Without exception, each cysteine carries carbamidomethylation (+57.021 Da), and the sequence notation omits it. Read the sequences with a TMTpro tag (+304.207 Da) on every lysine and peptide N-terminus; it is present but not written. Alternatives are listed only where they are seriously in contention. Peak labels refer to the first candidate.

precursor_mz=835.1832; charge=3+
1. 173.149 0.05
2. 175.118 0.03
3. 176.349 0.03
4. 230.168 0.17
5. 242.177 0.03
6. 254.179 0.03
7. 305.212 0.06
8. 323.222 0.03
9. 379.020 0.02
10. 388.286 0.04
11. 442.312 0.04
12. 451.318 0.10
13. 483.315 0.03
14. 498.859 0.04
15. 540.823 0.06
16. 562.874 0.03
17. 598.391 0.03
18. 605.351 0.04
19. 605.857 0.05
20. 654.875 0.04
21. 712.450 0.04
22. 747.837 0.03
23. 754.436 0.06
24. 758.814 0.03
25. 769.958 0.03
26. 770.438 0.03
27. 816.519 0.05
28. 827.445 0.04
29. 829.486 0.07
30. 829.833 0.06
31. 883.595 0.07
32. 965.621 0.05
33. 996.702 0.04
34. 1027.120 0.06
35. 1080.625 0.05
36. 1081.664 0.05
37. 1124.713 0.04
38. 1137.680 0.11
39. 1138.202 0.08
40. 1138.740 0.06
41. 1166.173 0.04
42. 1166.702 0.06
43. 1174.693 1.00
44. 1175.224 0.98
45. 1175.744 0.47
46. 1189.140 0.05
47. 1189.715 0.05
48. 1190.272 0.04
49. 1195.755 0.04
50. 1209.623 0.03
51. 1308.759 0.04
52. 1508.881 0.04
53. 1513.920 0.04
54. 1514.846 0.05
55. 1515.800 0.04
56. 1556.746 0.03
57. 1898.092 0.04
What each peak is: 451.318 is y1 +K, 442.312 is y2²⁺ +K, 996.702 is y3 +L, 498.859 is y3²⁺, 562.874 is y4²⁺ +Q, 598.391 is y5²⁺ +A, 712.450 is y7²⁺ +EV, 769.958 is y8²⁺ +D, 965.621 is b3 +LKD, 483.315 is b3²⁺, 540.823 is b4²⁺ +D, 605.351 is b5²⁺ +E, 1308.759 is b6 +V, 654.875 is b6²⁺, 754.436 is b8²⁺ +AQ, 1027.120 is b10²⁺ +LK, 305.212 is cleaved tag, 605.857 is b5²⁺ 13C
Candidate sequences:
#1 LKDDEVAQLKK	0.90
Molecular formula: C88[13C]28H199N19[15N]8O31
Calculated monoisotopic mass: 2502.5528 Da
Explained intensity: 17%
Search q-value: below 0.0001
Protein: L-lactate dehydrogenase B chain (LDHB, P07195)
Location: 309-319
Species: Homo sapiens
Observed mass: 2502.528 Da
Order not fixed by the main ion series: L1-D3

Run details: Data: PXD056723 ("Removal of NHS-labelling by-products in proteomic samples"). Organisms in this study: Homo sapiens and Bos taurus. Recorded for this sample: strain: Expi293; material: cell line tryptic peptides; treatment: Tris quench. Cleavage enzyme: trypsin. Which instrument and fragmentation? Orbitrap Ascend and HCD.